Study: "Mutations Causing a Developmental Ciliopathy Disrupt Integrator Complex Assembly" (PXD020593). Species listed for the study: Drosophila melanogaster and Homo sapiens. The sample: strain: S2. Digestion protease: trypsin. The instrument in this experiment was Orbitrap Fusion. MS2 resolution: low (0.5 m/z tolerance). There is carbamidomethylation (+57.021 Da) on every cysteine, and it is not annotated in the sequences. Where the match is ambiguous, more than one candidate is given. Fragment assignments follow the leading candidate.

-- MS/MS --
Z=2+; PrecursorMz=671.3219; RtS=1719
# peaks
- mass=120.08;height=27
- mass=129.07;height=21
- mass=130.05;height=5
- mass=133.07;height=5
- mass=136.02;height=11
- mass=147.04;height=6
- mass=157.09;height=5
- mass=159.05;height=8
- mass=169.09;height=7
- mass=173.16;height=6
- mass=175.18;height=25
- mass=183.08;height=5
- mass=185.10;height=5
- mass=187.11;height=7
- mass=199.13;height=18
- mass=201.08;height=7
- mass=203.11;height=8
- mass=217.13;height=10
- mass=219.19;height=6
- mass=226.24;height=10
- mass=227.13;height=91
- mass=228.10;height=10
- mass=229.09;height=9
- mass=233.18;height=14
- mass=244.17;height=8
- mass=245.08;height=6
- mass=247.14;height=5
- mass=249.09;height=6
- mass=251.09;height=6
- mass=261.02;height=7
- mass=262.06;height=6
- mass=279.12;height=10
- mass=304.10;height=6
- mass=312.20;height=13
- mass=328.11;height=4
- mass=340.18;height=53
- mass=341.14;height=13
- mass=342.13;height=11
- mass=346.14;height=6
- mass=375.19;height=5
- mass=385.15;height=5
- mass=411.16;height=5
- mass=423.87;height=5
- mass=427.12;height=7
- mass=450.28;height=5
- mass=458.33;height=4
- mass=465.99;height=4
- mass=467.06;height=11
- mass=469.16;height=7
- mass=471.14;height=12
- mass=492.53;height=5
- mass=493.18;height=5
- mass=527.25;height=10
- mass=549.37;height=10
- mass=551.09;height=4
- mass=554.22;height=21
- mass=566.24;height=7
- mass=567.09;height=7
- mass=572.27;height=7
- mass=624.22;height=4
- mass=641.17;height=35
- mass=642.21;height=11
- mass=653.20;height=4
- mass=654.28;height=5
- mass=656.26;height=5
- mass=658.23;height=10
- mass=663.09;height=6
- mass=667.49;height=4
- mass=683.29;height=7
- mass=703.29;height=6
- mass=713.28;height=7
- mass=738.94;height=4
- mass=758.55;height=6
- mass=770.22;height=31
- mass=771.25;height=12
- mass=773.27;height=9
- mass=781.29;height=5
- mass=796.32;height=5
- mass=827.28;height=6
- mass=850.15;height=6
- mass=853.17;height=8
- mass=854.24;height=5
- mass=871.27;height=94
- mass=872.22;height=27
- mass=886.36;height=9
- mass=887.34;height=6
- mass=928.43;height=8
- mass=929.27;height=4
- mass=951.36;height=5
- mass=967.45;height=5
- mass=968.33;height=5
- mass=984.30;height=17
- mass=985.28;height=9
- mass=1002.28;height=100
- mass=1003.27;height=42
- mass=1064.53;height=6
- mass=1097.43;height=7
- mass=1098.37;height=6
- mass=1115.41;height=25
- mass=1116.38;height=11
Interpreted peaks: y1 at 175.18, y2 at 304.10, y3 at 467.06, y5 at 641.17, y6 at 770.22, y7 at 871.27, y8 at 1002.28, y9 at 1115.41, b2 at 227.13, b3 at 340.18, b4 at 471.14, b5 at 572.27, y1-H2O at 157.09, y5-NH3 at 624.22, y7-H2O at 853.17, y8-H2O at 984.30, y9-H2O at 1097.43, b6-H2O at 683.29, a2 at 199.13, a3 or y5-H2O^2 at 312.20, y4 or b5-H2O at 554.22, immonium Y at 136.02, y5+i at 642.21, y6+i at 771.25, y7+i at 872.22, y8+i at 1003.27, y9+i at 1116.38
Assignment: (ac)-AIIMTESSYER
Match confidence: confident, 99%
Runners-up: none
Modified residues: acetylation on the N-terminus | Formula: C57H92N14O21S | Precursor error: +0.8 ppm | Intensity explained: 58% | Bonds covered: 8 of 10 | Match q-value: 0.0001 | Protein match: Kinetochore protein Spc25 (Spc25, Q9V3V7) | Organism: Drosophila melanogaster | Neutral mass: 1340.629 Da | Order taken from the database: A1-I2